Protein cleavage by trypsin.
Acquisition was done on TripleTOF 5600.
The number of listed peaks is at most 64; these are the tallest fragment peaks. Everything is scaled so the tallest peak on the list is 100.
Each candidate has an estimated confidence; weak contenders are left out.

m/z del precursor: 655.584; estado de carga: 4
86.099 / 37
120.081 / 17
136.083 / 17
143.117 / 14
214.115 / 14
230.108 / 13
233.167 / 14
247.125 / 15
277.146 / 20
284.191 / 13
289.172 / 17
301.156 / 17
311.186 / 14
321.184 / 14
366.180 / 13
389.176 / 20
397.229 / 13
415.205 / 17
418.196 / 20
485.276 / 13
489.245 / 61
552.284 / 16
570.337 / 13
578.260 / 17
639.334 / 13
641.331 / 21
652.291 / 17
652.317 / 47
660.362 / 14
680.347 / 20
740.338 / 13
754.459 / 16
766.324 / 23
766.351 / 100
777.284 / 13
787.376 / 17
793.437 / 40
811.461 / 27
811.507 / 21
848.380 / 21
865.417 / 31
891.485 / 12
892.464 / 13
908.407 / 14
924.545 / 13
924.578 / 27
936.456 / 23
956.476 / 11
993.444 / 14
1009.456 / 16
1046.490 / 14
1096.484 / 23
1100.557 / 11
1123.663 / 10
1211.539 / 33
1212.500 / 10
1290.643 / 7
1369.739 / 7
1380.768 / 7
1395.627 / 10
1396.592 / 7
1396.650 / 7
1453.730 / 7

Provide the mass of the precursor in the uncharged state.
2618.307 Da, i.e. (m/z − 1.00728) × 4.

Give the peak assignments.
ion	m/z
y3 +ENR	418.196
y4 +A	489.245
y5 +Y	652.317
y6 +N	766.351
y7 +V	865.417
y8 +A	936.456
y9 +C[Carbamidomethyl]	1096.484
y12 +ALD	1395.627
y15(2+) +AQT	848.380
b8	754.459
b9 +G	811.461
b10 +I	924.545
b12 +AQ	1123.663
y13-NH3(2+)	740.338
a2	143.117
L/I immonium	86.099

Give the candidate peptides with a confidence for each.
* IGIASQALGIAQTALDC[Carbamidomethyl]AVNYAENR	confident

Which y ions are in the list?
y3, y4, y5, y6, y7, y8, y9, y12 and y15.